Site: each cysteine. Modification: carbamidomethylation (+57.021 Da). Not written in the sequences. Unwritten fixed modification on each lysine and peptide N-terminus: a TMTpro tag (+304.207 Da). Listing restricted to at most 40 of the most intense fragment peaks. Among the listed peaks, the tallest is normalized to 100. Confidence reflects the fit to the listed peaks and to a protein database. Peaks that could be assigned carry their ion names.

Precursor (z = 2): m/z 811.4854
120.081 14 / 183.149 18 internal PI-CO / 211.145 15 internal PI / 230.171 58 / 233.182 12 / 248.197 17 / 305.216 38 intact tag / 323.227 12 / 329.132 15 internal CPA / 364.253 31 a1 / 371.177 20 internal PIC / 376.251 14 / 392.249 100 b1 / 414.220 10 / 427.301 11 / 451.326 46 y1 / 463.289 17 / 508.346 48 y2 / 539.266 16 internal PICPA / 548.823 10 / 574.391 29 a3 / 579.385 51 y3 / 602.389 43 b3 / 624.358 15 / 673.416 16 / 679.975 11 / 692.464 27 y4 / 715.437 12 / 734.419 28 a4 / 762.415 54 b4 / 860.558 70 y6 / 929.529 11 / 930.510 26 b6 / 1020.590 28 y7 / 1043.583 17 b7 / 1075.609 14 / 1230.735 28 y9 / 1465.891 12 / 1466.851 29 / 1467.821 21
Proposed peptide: SPICPALAGK [99%]
Molecular formula: C60[13C]14H126N14[15N]4O19S; Precursor error: +2.7 ppm; Explained intensity: 70%; Source protein: NAD-dependent protein deacylase sirtuin-5, mitochondrial (Sirt5, Q8K2C6); Species: Mus musculus

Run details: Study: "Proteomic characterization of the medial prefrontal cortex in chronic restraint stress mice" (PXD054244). Source species: Mus musculus. Recorded for this sample: material: medial prefrontal cortex. The sample was digested using trypsin. Instrument for these spectra: Orbitrap Fusion Lumos.